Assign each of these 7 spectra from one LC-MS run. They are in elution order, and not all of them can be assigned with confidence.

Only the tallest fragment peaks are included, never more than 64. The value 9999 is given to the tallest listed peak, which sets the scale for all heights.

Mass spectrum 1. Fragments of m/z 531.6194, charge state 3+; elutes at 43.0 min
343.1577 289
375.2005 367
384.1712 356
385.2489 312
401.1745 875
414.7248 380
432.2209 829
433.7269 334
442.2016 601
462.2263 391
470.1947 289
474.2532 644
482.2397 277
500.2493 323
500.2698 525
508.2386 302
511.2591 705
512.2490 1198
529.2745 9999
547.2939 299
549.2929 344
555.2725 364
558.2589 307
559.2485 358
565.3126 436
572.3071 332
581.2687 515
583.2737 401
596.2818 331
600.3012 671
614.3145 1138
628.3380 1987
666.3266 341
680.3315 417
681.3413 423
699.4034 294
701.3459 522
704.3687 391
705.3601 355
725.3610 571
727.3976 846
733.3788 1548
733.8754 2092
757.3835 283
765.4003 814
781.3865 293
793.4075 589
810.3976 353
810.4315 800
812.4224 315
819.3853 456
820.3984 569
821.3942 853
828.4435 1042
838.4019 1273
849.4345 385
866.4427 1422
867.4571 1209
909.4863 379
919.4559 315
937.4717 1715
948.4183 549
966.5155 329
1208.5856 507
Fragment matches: none
Best hit: none found

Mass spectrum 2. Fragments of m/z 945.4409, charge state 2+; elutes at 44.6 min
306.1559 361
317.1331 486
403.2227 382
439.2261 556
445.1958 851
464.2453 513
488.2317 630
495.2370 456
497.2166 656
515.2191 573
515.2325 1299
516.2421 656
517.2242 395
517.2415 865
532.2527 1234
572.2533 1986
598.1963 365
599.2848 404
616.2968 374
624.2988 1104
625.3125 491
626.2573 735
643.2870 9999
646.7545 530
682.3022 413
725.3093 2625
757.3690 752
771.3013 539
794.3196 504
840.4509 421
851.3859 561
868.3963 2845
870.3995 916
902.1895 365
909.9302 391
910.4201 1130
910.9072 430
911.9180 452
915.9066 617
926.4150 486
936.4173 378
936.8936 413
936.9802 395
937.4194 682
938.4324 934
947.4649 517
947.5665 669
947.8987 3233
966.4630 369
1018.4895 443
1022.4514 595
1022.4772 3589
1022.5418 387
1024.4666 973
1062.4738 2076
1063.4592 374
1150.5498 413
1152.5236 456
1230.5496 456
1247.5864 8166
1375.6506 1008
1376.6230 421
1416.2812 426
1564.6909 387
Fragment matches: 643.2870 [b7], 1247.5864 [y11], 1022.4772 [y9], 868.3963 [b9], 725.3093 [y6], 572.2533 [internal PSAGMQ], 515.2325 [b6], 624.2988 [y11^2], 1375.6506 [y12], 626.2573 [b7-NH3], 497.2166 [b6-H2O], 851.3859 [b9-NH3], 1230.5496 [y11-NH3], 1150.5498 [y10], 909.9302 [y17^2], 936.4173 [precursor-H2O^2], 306.1559 [y2]
Best hit: APSAGMQPQPSLC(pam)SSAMR [0.90]
PTMs: propionamide on C13 | Calculated monoisotopic mass: 1888.8594 Da | Species: Homo sapiens | Termini: one end was not made by the enzyme

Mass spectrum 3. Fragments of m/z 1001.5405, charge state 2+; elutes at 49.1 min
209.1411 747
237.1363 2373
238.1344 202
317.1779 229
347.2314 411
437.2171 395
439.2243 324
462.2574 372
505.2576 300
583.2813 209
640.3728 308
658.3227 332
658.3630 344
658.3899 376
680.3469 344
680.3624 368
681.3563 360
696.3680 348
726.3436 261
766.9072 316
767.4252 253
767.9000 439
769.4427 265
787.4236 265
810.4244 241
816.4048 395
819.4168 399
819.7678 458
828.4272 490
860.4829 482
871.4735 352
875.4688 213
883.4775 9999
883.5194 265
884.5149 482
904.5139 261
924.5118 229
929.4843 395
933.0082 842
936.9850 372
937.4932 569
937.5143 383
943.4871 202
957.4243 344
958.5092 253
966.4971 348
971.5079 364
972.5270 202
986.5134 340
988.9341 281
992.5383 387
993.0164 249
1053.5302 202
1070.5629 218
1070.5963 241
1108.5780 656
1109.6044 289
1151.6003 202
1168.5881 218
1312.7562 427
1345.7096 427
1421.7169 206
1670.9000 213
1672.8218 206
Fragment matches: 883.4775 [y17^2], 237.1363 [b2], 933.0082 [y18^2], 209.1411 [a2], 828.4272 [b16^2], 347.2314 [y3], 819.4168 [b9], 992.5383 [precursor-H2O^2], 680.3624 [y6], 971.5079 [y8], 505.2576 [b6], 993.0164 [precursor-NH3^2], 1070.5963 [y9], 924.5118 [y18-NH3^2]
Best hit: HVPGGGSVQIVYKPVDLSK plus a sodium ion in place of a proton (+21.982 Da), site not determined [0.40]

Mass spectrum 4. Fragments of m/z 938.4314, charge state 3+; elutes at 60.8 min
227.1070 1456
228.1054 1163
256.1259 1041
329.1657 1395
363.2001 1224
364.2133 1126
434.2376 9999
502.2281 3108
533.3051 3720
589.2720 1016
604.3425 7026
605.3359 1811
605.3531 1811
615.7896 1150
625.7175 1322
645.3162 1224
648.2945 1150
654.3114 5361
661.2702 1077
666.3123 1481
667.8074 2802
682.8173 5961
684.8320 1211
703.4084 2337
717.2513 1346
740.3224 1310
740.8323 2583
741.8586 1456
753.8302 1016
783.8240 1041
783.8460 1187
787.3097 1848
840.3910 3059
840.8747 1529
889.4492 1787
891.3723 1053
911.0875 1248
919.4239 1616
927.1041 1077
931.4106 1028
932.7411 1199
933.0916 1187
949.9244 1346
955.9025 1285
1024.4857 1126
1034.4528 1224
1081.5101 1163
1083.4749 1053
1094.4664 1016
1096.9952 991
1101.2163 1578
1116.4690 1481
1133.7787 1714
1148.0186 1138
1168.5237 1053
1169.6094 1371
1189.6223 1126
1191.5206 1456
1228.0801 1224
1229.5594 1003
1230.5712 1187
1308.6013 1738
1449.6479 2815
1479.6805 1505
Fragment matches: 434.2376 [y4], 604.3425 [y6], 682.8173 [y13^2], 654.3114 [y12^2], 533.3051 [y5], 502.2281 [b7], 840.3910 [y16^2], 1449.6479 [b16], 703.4084 [y7], 787.3097 [b10-H2O], 919.4239 [y28^3], 1479.6805 [y14], 1116.4690 [b13-H2O], 1191.5206 [y23-NH3^2], 740.3224 [y14^2], 363.2001 [y3], 932.7411 [precursor-NH3^3], 783.8460 [y15^2], 1230.5712 [b14-H2O iso1], 1081.5101 [y10], 1148.0186 [y22-NH3^2], 1024.4857 [y9], 1229.5594 [b14-H2O], 1096.9952 [y21-H2O^2]
Best hit: GAGAASSTDSLDTLSN(deam)GPEGC(pam)M(ox)VAVATSR [0.90]
PTMs: deamidation on N16, propionamide on C21 and oxidation on M22 | Calculated monoisotopic mass: 2812.2491 Da | Species: Homo sapiens

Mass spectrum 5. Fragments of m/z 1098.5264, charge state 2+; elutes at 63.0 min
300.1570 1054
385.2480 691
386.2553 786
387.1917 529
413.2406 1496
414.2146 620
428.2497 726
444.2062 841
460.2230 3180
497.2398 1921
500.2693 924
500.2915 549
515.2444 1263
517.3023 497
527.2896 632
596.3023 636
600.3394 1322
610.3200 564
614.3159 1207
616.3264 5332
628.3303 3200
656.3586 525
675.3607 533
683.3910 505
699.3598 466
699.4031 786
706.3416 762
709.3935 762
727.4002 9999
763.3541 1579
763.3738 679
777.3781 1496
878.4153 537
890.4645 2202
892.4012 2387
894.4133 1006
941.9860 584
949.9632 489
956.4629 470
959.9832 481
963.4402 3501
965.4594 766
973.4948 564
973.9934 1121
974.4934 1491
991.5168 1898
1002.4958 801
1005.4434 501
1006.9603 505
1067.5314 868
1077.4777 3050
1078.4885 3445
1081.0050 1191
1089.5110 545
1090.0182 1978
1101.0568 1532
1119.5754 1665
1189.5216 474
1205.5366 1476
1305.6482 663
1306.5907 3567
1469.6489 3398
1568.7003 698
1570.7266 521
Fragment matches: 727.4002 [b7], 616.3264 [y5], 1306.5907 [y11], 963.4402 [y8], 1078.4885 [y9 iso1], 1469.6489 [y12], 628.3303 [b6], 460.2230 [y4], 1077.4777 [y9], 892.4012 [y7], 890.4645 [b8], 1090.0182 [precursor-NH3^2], 991.5168 [b9], 1119.5754 [b10], 763.3541 [y6], 413.2406 [b4], 974.4934 [b9-NH3], 1205.5366 [y10], 600.3394 [a6], 973.9934 [b17^2], 300.1570 [b3], 500.2693 [b5], 444.2062 [internal DISQ], 1002.4958 [b18^2], 699.4031 [a7], 965.4594 [b17-NH3^2], 709.3935 [b7-H2O], 428.2497 [internal ISQV], 1568.7003 [y13], 385.2480 [a4], 610.3200 [b6-H2O], 973.4948 [b9-H2O], 1089.5110 [precursor-H2O^2], 699.3598 [y6-CH4SO]
Best hit: IADISQVYTQNAEM(ox)RPLGC(pam) [0.95]; else IADISQVYTQNAEMRP(ox)LGC(pam) [0.05]
The site of the modification is ambiguous.
PTMs: oxidation on M14 and propionamide on C19 | Calculated monoisotopic mass: 2195.0351 Da | Species: Homo sapiens | Termini: one end was not made by the enzyme

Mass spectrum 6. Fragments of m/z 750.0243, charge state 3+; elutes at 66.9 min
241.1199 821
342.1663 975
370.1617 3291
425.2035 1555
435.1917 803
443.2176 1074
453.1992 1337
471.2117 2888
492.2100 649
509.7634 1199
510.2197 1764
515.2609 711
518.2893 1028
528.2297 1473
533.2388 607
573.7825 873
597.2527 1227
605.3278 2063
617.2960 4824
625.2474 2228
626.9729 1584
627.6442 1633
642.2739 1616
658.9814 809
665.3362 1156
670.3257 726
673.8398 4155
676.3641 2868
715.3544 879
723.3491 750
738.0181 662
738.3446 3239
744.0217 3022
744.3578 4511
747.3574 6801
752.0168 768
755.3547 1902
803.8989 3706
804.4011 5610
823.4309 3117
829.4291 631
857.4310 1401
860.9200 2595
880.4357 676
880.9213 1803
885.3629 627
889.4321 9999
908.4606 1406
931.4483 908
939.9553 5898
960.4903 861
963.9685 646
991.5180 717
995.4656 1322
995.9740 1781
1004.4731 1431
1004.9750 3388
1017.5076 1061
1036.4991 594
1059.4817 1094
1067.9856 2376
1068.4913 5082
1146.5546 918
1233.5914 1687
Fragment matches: 617.2960 [y11^2], 744.3578 [precursor-H2O^3 iso1], 673.8398 [y12^2], 823.4309 [y7], 744.0217 [precursor-H2O^3], 676.3641 [y6], 605.3278 [y5], 1233.5914 [y11], 1017.5076 [y9], 518.2893 [y4], 1146.5546 [y10], 573.7825 [y10^2], 960.4903 [y8], 885.3629 [b8-NH3]
Best hit: (fo)-LDETGNLMISEGHFASETIR [0.75]; else LDET(fo)GNLMISEGHFASETIR [0.15]
The site of the modification is ambiguous.
Species: Homo sapiens

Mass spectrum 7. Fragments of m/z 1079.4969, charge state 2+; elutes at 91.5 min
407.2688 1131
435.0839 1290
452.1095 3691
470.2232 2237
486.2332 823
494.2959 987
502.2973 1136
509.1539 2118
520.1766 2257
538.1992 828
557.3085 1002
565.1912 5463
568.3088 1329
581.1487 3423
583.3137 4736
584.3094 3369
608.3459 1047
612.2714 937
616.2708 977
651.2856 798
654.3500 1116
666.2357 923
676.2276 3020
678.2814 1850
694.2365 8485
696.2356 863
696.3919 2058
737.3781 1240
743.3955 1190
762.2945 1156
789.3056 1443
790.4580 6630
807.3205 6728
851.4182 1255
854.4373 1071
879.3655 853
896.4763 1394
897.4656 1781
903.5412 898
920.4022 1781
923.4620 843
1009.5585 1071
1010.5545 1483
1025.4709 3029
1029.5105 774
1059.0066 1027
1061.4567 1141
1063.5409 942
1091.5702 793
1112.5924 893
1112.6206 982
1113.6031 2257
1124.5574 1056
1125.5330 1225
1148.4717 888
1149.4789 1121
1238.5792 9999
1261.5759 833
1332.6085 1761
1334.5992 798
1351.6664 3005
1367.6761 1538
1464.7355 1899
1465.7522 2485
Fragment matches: 1238.5792 [y10], 694.2365 [b6], 807.3205 [b7], 565.1912 [b5], 452.1095 [b4], 1025.4709 [y8], 676.2276 [b6-H2O], 1351.6664 [y11], 509.1539 [internal C(triox)DLE], 1464.7355 [y12], 920.4022 [b8], 789.3056 [b7-H2O], 435.0839 [b4-NH3], 851.4182 [y7], 737.3781 [y6], 407.2688 [y3], 1124.5574 [y9], 608.3459 [y5], 494.2959 [y4], 666.2357 [a6]
Best hit: GQC(triox)DLELINVC(pam)NENSLFK [0.85]
PTMs: trioxidation on C3 and propionamide on C11 | Calculated monoisotopic mass: 2156.9718 Da | Species: Homo sapiens

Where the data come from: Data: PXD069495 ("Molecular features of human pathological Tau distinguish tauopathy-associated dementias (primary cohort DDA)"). Taxon: Homo sapiens. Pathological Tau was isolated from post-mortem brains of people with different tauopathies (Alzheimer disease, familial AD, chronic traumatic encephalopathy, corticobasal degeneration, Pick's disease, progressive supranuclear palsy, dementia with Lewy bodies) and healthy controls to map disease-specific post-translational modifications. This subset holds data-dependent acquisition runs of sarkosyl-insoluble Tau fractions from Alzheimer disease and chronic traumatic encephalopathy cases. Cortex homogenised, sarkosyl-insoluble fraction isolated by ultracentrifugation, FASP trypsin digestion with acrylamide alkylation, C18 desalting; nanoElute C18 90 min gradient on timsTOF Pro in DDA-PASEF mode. Experimental condition: material: cerebral cortex; clinical group: Alzheimer disease; extract: sarkosyl-insoluble fraction. Digestion of the proteins employed trypsin. The mass spectrometer was timsTOF Pro.